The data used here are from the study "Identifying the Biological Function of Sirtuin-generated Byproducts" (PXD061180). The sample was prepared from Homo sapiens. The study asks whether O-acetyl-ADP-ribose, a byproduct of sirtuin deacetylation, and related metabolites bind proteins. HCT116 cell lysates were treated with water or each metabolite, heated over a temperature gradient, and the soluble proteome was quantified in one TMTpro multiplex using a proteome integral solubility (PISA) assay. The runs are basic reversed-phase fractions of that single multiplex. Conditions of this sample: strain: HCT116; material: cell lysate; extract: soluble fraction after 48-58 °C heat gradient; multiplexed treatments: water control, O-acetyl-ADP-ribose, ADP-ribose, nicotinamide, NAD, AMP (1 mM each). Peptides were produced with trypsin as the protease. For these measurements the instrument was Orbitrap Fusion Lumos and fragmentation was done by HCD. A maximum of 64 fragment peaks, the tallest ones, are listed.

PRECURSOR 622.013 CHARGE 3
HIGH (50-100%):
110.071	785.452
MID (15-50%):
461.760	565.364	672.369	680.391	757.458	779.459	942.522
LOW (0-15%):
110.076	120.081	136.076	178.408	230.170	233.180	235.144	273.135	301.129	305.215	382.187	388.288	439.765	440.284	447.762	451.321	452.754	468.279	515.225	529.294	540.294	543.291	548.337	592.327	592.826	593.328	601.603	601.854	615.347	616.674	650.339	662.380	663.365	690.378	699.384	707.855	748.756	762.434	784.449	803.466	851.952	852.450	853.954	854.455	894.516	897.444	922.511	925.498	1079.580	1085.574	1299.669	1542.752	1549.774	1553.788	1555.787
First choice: (tmtpro)-YFGLHYVDNK(tmtpro)
Estimated probability: 0.99
Modifications: a TMTpro tag on the N-terminus and a TMTpro tag on K10
Molecular formula: C76[13C]14H132N16[15N]4O22
Matched intensity: 84%
Backbone bonds with an ion: 9 of 9
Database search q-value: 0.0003
Fragment ions: 110.071 [imm H] | 120.081 [imm F] | 136.076 [imm Y] | 273.135 [internal HY-CO] | 301.129 [internal HY] | 305.215 [whole tag] | 440.284 [a1+] | 451.321 [y1+] | 452.754 [b5-H2O++] | 461.760 [b5++] | 468.279 [b1+] | 515.225 [internal HYVD] | 540.294 [y6++] | 543.291 [b6++] | 548.337 [y2-NH3+] | 565.364 [y2+] | 592.826 [b7++] | 615.347 [b2+] | 650.339 [b8++] | 662.380 [y3-H2O+] | 663.365 [y3-NH3+] | 672.369 [b3+] | 680.391 [y3+] | 757.458 [a4+] | 762.434 [y4-NH3+] | 779.459 [y4+] | 785.452 [b4+] | 894.516 [a5+] | 922.511 [b5+] | 925.498 [y5-NH3+] | 942.522 [y5+] | 1079.580 [y6+] | 1085.574 [b6+] | 1299.669 [b8+]